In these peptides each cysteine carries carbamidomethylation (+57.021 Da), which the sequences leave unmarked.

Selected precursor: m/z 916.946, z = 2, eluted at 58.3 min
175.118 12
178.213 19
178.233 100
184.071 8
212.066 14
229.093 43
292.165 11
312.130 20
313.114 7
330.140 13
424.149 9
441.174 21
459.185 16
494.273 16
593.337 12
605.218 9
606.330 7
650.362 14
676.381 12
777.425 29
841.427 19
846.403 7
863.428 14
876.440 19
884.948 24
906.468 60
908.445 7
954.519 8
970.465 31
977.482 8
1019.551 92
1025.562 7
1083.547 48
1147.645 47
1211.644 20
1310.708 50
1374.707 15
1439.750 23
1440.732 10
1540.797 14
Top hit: NNTEYKLETM[+15.9949]VGVYR
Conf.: 99%
Could also be: -
Mods: oxidation on M10; Formula: C79H125N21O27S; Explained intensity: 77%; Bond coverage: 10 of 14; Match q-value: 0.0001; Observed mass: 1831.877 Da
Peaks accounted for: 175.12 = y1 +R | 494.27 = y4 +GVY | 593.34 = y5 +V | 841.43 = y7 +TM[+15.9949] | 970.47 = y8 +E | 1083.55 = y9 +L | 1211.64 = y10 +K | 606.33 = y10++ | 1374.71 = y11 +Y | 229.09 = b2 +NN | 330.14 = b3 +T | 459.19 = b4 +E | 863.43 = b7 +YKL | 676.38 = y6-CH4SO | 777.43 = y7-CH4SO | 906.47 = y8-CH4SO | 1019.55 = y9-CH4SO | 1147.65 = y10-CH4SO | 1310.71 = y11-CH4SO | 1439.75 = y12-CH4SO | 1540.80 = y13-CH4SO | 212.07 = b2-NH3 | 312.13 = b3-H2O | 313.11 = b3-NH3 | 441.17 = b4-H2O | 605.22 = b5-NH3 | 846.40 = b7-NH3 | 884.95 = precursor-CH4SO++ | 908.45 = precursor-NH3++

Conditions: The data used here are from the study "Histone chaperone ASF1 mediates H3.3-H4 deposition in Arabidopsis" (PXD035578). The sample originates from Arabidopsis thaliana. Recorded for this sample: strain: Col-0; method: IP-MS, 140 min gradient, Orbitrap. The sample was digested using trypsin. Spectra were acquired by HCD fragmentation.